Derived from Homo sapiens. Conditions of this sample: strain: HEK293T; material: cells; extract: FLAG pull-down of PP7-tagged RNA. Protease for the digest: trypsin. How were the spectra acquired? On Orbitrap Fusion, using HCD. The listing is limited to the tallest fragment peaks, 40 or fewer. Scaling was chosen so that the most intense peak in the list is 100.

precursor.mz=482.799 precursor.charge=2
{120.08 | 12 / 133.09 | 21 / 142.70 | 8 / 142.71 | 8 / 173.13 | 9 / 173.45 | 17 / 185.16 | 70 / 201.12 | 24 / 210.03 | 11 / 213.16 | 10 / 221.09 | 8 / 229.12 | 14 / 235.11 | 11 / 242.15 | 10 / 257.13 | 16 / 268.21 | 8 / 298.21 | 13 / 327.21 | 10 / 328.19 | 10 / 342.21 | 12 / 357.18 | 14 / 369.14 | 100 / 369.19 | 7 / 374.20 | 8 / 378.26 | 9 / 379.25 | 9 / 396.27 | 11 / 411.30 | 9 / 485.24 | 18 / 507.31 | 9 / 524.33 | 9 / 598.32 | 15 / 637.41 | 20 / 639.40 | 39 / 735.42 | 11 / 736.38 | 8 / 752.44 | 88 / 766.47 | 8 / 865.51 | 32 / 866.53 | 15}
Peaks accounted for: {"268.21": "y2 +IK[+8.0142]", "396.27": "y3 +Q", "524.33": "y4 +Q", "637.41": "y5 +L", "752.44": "y6 +D", "865.51": "y7 +L", "213.16": "b2 +VL", "328.19": "b3 +D", "378.26": "y3-18", "379.25": "y3-17", "507.31": "y4-17", "735.42": "y6-17", "185.16": "a2", "342.21": "internal LDL", "485.24": "internal DLQQ"}
Proposed peptide: VLDLQQIK[+8.0142] - 99%
Modified residues: a heavy SILAC label on K8 | Molecular formula: C37[13C]6H77N9[15N]2O13 | Calculated monoisotopic mass: 963.5844 Da | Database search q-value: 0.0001 | Protein: 26S proteasome non-ATPase regulatory subunit 13 (PSMD13, Q9UNM6) | Residues: 340-347 | Protein's organism: Homo sapiens | Neutral mass: 963.583 Da | Residues whose order the peaks leave open: I7-K8